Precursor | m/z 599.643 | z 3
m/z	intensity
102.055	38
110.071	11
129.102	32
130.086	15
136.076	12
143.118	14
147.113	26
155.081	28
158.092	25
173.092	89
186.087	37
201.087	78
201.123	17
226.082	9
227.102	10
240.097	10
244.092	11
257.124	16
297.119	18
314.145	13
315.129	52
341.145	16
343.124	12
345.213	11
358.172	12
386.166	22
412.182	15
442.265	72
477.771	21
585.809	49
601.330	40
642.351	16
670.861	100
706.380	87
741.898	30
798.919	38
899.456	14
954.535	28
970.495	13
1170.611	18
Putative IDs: {"AENAAGISEPSRATPPTK": "very high"}
Mods: none; Molecular formula: C75H125N23O28; Calculated mass: 1795.9064 Da; Bond coverage: 10 of 17; Source protein: Titin (TTN, Q8WZ42); Position in protein: 15583-15600; Taxon: Homo sapiens; Neutral mass: 1795.907 Da; Order not shown by the fragments: A1-E2, S8-E9, P10-T14, P16-T17
Ions assigned:
m/z 102.06: Imm-E
m/z 129.10: y1-H2O
m/z 130.09: y1-NH3
m/z 147.11: y1
m/z 158.09: internal NA-CO
m/z 173.09: a2
m/z 186.09: internal NA
m/z 201.09: b2
m/z 201.12: internal IS
m/z 226.08: internal EN-H2O
m/z 227.10: internal EP
m/z 244.09: internal EN
m/z 257.12: internal NAA
m/z 297.12: b3-H2O
m/z 314.15: internal NAAG
m/z 315.13: b3
m/z 345.21: y3
m/z 358.17: a4
m/z 386.17: b4
m/z 442.27: y4
m/z 477.77: y9 2+
m/z 585.81: y11 2+
m/z 642.35: y12 2+
m/z 670.86: y13 2+
m/z 706.38: y14 2+
m/z 741.90: y15 2+
m/z 798.92: y16 2+
m/z 954.54: y9
m/z 1170.61: y11

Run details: The sample comes from Homo sapiens. The peptides result from digestion with trypsin. Dissociation method: HCD.